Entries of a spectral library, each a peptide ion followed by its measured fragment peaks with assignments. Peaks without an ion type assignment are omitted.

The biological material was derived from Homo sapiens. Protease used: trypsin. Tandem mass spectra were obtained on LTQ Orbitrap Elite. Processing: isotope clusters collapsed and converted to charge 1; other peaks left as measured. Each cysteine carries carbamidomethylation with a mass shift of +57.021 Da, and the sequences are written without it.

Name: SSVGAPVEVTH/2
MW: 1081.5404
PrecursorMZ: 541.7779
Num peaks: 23
110.07 104 immonium H
147.08 139 a2
156.08 184 y1
157.06 86 b2-18
157.10 76 int VG
175.07 233 b2
187.11 81 int SV
226.12 75 int GAP
228.14 178 int VGA
256.13 449 b3-18
326.17 99 int PVE
331.16 72 b4
341.18 316 y6^2+
356.20 73 y3
376.70 57 y7^2+
384.19 114 b5-18
425.24 99 int PVEV
485.24 137 y4
526.29 70 int PVEVT
681.36 999 y6
752.40 132 y7
809.41 717 y8
908.48 68 y9
Posterior probability: 0.99

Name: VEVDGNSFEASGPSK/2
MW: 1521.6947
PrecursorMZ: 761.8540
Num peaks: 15
201.12 582 a2
229.12 999 b2
331.20 70 y3
388.22 205 y4
475.25 130 y5
546.29 103 y6
639.29 106 y13-17^2+
647.80 98 y13^2+
675.33 165 y7
822.40 148 y8
909.44 210 y9
1023.49 77 y10
1080.50 244 y11
1195.53 557 y12
1294.61 478 y13
Posterior probability: 0.99

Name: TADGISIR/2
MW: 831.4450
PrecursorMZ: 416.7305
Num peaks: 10
145.10 699 a2
158.09 109 y1-17
173.09 264 b2
175.12 319 y1
288.20 139 y2
358.21 68 y3-17
375.24 171 y3
545.34 306 y5
660.37 999 y6
731.41 93 y7
Posterior probability: 0.99

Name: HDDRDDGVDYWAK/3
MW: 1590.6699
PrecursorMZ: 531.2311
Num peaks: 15
110.07 846 immonium H
129.10 349 y1-18
130.09 336 y1-17
136.08 740 immonium Y
147.11 500 y1
159.09 737 immonium W
200.14 146 y2-18
218.15 247 y2
253.09 122 b2
377.64 280 b6^2+
687.77 113 b11^2+
723.29 132 b12^2+
727.81 286 y12^2+
1025.39 999 b9
1188.46 466 b10
Posterior probability: 0.99